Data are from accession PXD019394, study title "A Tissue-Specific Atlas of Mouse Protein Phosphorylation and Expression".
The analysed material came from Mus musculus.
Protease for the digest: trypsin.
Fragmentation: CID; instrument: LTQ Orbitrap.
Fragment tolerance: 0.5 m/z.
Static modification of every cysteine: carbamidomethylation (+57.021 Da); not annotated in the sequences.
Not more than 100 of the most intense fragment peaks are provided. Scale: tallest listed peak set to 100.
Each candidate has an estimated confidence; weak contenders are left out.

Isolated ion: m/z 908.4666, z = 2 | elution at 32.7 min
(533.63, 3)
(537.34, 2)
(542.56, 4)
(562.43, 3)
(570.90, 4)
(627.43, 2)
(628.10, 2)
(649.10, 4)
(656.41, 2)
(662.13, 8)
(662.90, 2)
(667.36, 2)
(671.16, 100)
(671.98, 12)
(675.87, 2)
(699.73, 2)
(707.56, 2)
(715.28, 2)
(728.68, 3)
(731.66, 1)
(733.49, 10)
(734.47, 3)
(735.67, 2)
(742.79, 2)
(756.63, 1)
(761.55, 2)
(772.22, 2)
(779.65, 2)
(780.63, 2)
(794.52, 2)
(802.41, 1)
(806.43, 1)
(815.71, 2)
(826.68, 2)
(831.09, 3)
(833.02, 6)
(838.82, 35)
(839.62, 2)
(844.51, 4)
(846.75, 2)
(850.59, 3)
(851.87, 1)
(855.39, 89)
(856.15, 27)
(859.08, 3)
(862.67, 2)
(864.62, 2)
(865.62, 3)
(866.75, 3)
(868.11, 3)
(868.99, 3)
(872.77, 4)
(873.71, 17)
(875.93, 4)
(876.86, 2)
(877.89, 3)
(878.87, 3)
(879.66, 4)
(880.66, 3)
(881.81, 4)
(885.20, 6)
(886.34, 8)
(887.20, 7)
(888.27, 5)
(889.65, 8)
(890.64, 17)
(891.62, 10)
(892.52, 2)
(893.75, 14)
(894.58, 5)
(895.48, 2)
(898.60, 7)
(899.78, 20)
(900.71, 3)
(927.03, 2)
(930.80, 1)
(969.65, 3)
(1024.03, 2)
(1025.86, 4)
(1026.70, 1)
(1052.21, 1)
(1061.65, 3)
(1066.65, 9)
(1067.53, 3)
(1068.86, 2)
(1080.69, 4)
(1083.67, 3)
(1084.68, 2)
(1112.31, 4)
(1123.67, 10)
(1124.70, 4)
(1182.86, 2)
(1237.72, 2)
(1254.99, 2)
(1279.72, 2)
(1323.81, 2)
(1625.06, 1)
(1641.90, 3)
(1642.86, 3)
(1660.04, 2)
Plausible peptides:
1. SVSSDSLGPPRPVSTSSR [high]
PTMs: none
Formula: C74H126N24O29
Error: +3.5 ppm
Share of listed intensity explained: 29%
Cleavages seen: 7 of 17
Protein's organism: Mus musculus
Assignments:
y8	889.65
y11++	570.90
y12++	627.43
y13++	671.16
y14++	728.68
b13	1279.72
b17	1641.90
y9-NH3	969.65
y11-NH3	1123.67
b8 or y7	733.49
b11-NH3 or y10-NH3	1066.65
parent-H2O++	899.78
y11-NH3 iso1	1124.70
b17 iso1	1642.86